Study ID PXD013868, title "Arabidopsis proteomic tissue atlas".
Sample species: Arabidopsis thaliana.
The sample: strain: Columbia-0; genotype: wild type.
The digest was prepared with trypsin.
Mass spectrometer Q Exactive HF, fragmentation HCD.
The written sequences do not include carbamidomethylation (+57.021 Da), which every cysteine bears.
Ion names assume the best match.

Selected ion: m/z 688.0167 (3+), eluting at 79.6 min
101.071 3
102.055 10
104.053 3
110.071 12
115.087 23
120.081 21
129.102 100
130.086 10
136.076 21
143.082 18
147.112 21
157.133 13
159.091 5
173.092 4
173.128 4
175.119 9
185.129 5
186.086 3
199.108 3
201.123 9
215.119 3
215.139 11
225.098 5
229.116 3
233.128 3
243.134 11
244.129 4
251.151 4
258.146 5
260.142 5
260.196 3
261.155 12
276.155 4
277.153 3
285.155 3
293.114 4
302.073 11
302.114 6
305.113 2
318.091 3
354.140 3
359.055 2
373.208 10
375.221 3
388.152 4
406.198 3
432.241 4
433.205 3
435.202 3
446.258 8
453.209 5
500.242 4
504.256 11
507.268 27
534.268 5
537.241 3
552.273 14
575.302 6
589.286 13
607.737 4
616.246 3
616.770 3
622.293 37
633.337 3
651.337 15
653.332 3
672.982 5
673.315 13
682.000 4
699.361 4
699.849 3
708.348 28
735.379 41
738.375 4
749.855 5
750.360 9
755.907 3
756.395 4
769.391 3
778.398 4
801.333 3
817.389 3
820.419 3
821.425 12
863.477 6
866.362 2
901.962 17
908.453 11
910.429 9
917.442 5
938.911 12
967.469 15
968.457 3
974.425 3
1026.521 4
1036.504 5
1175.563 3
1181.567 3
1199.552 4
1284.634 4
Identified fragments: imm Q at 101.071, imm E at 102.055, imm M at 104.053, imm F at 120.081, imm Y at 136.076, y1 at 175.119, b2 at 260.142, internal YEL at 406.198, y7++ at 432.241, y4 at 507.268, internal MYEL at 537.241, y5 at 622.293, precursor-H2O+++ at 682.000, y11++ at 699.361, y6 at 735.379, y12++ at 755.907, b12-H2O++ at 769.391, b12++ at 778.398, y13++ at 820.419, y7 at 863.477, y14++ at 901.962, y15++ at 967.469, y8 at 1026.521, b8 at 1036.504, b9-H2O at 1181.567, b9 at 1199.552, y10 at 1284.634
Sequence: KMYELIEEYKLN[Deamidated]GQFR, probability 0.99
Modified residues: deamidation on N12 | Elemental formula: C94H144N22O28S | Calculated monoisotopic mass: 2061.0241 Da | Precursor error: +2.0 ppm | Matched intensity: 31% | Cleavages seen: 12 of 15 | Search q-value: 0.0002 | Observed mass: 2061.028 Da